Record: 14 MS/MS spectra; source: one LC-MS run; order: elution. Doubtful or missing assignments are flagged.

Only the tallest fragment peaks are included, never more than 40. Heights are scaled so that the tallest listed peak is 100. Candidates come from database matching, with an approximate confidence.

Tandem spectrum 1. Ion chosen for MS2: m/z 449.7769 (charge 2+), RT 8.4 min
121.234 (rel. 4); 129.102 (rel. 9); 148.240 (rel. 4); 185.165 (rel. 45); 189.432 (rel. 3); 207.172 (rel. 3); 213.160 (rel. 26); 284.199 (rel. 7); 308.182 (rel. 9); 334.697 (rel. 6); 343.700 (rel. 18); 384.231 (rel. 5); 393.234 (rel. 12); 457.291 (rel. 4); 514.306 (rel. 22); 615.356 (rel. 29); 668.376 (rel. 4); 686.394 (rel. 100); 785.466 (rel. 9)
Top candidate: IVATGGKPR (firm)
Mass error: -0.4 ppm
Intensity explained: 92%
Protein: FAD-binding protein (CPZ25_013410, A0A4P9CC13)
Protein positions: 111-119
Peptide ends: one end was not made by the enzyme
Explained peaks: a2 = 185.165; b2 = 213.160; b3 = 284.199; y6++ = 308.182; y7-H2O++ = 334.697; y7++ = 343.700; y8-H2O++ = 384.231; y8++ = 393.234; y4 = 457.291; y5 = 514.306; y6 = 615.356; y7 = 686.394; y8 = 785.466

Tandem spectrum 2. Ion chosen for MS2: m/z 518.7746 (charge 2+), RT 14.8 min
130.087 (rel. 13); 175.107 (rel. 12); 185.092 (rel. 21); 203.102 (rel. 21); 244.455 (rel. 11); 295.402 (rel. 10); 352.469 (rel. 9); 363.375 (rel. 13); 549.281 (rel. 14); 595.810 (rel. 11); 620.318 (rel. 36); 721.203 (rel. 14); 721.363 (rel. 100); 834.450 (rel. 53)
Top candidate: TTITAC[Propionamide]LSR (fair)
Explained peaks: a2 = 175.107; b2-H2O = 185.092; b2 = 203.102; y4 = 549.281; y5 = 620.318; y6 = 721.363; y7 = 834.450

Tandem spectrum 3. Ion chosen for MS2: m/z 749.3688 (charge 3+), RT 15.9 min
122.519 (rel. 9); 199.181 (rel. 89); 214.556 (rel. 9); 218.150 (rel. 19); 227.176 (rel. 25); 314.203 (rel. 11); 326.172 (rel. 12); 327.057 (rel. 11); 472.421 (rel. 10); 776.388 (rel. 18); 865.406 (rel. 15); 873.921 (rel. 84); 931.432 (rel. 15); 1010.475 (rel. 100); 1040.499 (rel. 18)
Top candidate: LISADPNGANKSSEEC[Propionamide]VEIAK (speculative)
Explained peaks: a2 = 199.181; y2 = 218.150; b2 = 227.176; b3 = 314.203; y16-NH3++ = 865.406; y16++ = 873.921; y17++ = 931.432; y19++ = 1010.475

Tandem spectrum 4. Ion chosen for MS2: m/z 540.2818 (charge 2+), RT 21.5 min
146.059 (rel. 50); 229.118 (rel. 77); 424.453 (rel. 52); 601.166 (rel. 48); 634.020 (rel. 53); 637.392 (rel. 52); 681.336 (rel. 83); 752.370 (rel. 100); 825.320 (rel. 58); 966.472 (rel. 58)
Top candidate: IDVAC[Propionamide]NFVK (fair)
Explained peaks: b2 = 229.118; y5 = 681.336; y6 = 752.370; y8 = 966.472

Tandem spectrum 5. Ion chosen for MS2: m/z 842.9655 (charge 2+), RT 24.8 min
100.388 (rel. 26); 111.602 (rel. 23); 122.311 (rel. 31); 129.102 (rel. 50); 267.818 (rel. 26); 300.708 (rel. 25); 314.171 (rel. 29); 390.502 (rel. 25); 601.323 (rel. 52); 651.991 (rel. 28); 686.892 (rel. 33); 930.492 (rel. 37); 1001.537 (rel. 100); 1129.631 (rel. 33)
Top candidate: VVDELKANSKPVETR (good)
Mass error: +0.5 ppm
Intensity explained: 48%
Protein: Chaperonin GroEL (groL, A0A4P9CBZ7)
Protein positions: 126-140
Peptide ends: one end was not made by the enzyme
Explained peaks: b3 = 314.171; y5 = 601.323; y8 = 930.492; y9 = 1001.537; y10 = 1129.631

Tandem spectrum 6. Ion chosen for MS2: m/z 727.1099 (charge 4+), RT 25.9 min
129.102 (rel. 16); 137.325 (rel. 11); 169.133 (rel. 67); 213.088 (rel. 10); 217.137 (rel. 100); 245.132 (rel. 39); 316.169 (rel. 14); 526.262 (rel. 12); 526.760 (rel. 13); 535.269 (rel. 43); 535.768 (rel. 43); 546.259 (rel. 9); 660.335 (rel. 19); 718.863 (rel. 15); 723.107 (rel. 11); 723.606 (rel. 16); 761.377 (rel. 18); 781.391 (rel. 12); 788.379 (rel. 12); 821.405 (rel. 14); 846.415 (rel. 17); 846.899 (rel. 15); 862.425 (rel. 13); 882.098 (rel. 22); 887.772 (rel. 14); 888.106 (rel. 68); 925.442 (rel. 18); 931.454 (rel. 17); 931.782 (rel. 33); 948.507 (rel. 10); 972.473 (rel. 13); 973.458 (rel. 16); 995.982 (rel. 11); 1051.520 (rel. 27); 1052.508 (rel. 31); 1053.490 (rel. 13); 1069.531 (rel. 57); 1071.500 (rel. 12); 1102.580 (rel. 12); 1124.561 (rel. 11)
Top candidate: no peptide assigned

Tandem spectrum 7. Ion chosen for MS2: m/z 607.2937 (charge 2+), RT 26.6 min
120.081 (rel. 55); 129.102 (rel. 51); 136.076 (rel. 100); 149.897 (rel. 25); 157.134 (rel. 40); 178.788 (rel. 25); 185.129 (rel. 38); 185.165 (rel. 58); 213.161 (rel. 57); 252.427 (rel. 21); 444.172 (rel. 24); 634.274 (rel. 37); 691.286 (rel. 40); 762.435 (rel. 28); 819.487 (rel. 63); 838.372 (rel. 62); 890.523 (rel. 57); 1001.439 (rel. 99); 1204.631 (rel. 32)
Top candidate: IVYFGPMGC[Propionamide]R (speculative)
Explained peaks: immonium F = 120.081; immonium Y = 136.076; a2 = 185.165; b2 = 213.161; y5 = 634.274; y7 = 838.372; y8 = 1001.439

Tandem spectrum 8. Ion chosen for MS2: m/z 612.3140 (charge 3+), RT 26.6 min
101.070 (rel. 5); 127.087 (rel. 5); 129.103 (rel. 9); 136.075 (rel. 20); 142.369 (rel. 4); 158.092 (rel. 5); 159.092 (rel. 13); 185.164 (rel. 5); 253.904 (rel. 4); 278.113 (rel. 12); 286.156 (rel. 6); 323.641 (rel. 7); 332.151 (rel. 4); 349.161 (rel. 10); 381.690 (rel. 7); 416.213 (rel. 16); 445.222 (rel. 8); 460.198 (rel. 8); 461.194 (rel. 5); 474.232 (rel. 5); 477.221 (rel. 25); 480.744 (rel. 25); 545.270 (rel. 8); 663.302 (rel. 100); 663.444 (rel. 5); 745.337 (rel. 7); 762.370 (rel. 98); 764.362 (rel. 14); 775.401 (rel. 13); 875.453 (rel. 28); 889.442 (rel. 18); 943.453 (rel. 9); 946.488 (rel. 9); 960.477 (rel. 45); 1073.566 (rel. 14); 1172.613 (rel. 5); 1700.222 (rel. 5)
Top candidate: KTGEPVYNAIVWQC[Propionamide]R (fair)
Explained peaks: immonium Q = 101.070; immonium Y = 136.075; y1-NH3 = 158.092; immonium W = 159.092; internal YN = 278.113; internal VW = 286.156; y4-NH3++ = 323.641; y4++ = 332.151; y2 = 349.161; y5++ = 381.690; b4 = 416.213; b8++ = 445.222; y3-NH3 = 460.198; internal PVYN = 474.232; y3 = 477.221; b9++ = 480.744; internal PVYNA = 545.270; y4 = 663.302; y5-NH3 = 745.337; y5 = 762.370; b7 = 775.401; y6 = 875.453; b8 = 889.442; b9-NH3 = 943.453; y7 = 946.488; b9 = 960.477; b10 = 1073.566; b11 = 1172.613

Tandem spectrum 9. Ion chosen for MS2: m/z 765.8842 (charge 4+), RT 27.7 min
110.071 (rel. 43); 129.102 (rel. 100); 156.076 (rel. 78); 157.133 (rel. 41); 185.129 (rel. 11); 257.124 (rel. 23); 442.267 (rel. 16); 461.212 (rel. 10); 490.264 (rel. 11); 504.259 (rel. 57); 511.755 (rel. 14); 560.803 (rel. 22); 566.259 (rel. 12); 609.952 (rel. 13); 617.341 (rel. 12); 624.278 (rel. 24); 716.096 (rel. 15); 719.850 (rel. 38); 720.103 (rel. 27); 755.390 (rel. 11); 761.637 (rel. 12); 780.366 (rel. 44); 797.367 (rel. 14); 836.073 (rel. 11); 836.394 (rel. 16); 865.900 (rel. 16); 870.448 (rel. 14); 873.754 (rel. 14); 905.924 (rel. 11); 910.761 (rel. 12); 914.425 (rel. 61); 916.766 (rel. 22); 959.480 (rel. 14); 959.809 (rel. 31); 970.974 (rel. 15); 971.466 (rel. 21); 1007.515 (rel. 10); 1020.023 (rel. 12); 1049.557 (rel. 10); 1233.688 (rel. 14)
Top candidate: AIKELDEAHILPHGGDQVN[Deamidated]NKGVYGFTH (fair) / AIKELDEAHILPHGGDQ[Deamidated]VNNKGVYGFTH (speculative)
Protein: Glutamate decarboxylase (CPZ25_017700, A0A4P9CDW7)
Protein positions: 445-472
Explained peaks (top candidate): immonium H = 110.071; y1 = 156.076; a2 = 157.133; b2 = 185.129; y2 = 257.124; b4 = 442.267; y4 = 461.212; b9++ = 504.259; y9++ = 511.755; b10++ = 560.803; y17+++ = 609.952; b11++ = 617.341; y5 = 624.278; y26++++ = 719.850; y26++++ 13C = 720.103; precursor-NH3++++ = 761.637; y7 = 780.366; y15++ = 797.367; y23+++ = 836.073; y16++ = 865.900; b8 = 870.448; y24+++ = 873.754; y17-NH3++ = 905.924; y17++ = 914.425; y25+++ = 916.766; y26+++ = 959.480; y26+++ 13C = 959.809; y18++ = 970.974; b9 = 1007.515; b19++ = 1020.023; b11 = 1233.688

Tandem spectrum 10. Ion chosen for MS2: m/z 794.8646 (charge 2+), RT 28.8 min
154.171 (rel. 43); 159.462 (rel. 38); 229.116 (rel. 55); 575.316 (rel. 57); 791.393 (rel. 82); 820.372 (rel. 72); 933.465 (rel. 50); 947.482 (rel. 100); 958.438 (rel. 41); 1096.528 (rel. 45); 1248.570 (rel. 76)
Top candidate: YAEEYLAELC[Propionamide]ADK (speculative)
Explained peaks: y7 = 820.372; y8 = 933.465; y9 = 1096.528

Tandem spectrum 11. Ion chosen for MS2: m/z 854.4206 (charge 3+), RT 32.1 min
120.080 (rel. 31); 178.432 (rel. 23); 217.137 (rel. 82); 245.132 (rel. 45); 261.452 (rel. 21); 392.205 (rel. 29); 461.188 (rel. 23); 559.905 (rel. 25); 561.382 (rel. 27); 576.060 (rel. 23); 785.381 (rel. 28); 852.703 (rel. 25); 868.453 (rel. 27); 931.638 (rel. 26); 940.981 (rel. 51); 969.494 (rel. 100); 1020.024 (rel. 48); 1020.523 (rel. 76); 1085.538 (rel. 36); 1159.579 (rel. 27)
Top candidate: MIFMTGPLTGTAASC[Propionamide]SGRYEVVAK (speculative)
Explained peaks: immonium F = 120.080; a2 = 217.137; b2 = 245.132; b3 = 392.205; y15++ = 785.381; y18++ = 940.981; y19++ = 969.494; y20++ = 1020.024; y20++ 13C = 1020.523; y21++ = 1085.538

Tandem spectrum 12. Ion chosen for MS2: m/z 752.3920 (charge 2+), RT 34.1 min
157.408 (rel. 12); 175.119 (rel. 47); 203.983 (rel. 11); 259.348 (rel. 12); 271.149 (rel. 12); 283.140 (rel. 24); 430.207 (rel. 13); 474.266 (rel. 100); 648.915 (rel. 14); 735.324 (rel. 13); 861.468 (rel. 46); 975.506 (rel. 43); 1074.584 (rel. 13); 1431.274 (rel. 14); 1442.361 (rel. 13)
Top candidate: PGQFVNPANPAVHR (good)
Mass error: -3.2 ppm
Intensity explained: 48%
Protein: Cysteine synthase (cysK, A0A4P9CC48)
Protein positions: 145-158
Peptide ends: one end was not made by the enzyme
Explained peaks: y1 = 175.119; b3 = 283.140; b4 = 430.207; y8 = 861.468; y9 = 975.506; y10 = 1074.584

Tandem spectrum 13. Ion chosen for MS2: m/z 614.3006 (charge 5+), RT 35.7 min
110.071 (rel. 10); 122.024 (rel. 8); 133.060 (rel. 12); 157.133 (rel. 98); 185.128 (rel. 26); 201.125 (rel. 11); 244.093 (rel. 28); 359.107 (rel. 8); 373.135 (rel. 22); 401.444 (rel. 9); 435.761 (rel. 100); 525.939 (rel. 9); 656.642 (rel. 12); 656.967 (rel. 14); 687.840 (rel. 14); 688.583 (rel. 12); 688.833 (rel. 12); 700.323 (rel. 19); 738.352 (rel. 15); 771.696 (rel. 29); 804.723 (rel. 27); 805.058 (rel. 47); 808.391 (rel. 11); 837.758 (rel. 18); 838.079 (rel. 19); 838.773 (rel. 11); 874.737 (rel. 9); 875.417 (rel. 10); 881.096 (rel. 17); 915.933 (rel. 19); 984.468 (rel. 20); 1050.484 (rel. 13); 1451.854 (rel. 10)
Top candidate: AIDQEVVTLMHSTHMGC[Propionamide]ASDPESILRR (speculative)
Explained peaks: immonium H = 110.071; a2 = 157.133; b2 = 185.128; internal VT = 201.125; internal DQ = 244.093; internal DQE = 373.135; y7++ = 435.761; y17+++ = 656.642; y12++ = 687.840; y18+++ = 700.323; y20+++ = 771.696; y21+++ = 804.723; y21+++ 13C = 805.058; y16++ = 915.933; y17++ = 984.468

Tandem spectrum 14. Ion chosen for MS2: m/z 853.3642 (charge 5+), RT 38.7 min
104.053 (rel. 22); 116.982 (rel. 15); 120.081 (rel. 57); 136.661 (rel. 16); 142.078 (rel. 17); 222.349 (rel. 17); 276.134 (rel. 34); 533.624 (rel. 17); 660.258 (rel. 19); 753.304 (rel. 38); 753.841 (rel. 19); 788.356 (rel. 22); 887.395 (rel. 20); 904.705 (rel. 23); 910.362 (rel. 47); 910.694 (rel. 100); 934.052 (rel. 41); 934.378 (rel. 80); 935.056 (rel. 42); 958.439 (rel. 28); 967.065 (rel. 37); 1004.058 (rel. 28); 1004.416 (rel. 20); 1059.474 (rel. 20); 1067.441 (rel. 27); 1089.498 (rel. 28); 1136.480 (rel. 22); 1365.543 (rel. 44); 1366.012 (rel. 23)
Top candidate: DSKQDVDVAMFQVAPMDDHGYFNFGPNASHMMAMC[Propionamide]ER (speculative)
Explained peaks: immonium M = 104.053; immonium F = 120.081; y13++ = 753.304; b7 = 788.356; b8 = 887.395; y23+++ = 910.362; y23+++ 13C = 910.694; y24+++ = 934.052; y24+++ 13C = 934.378; b9 = 958.439; y25+++ = 967.065; y18++ = 1067.441; b10 = 1089.498

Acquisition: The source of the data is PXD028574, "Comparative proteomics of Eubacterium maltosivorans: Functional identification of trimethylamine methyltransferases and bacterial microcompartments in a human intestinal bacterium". Source species: Eubacterium maltosivorans. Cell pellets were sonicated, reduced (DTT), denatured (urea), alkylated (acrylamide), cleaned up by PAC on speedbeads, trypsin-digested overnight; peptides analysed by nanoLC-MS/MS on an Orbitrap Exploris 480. Recorded for this sample: material: cells; medium: basal medium with 2.5 g/L peptone and 2.5 g/L yeast extract; treatment: betaine; dose: 20 mM; time: late exponential phase. The proteins were cleaved with trypsin. Instrument and fragmentation method: Orbitrap Exploris 480, HCD.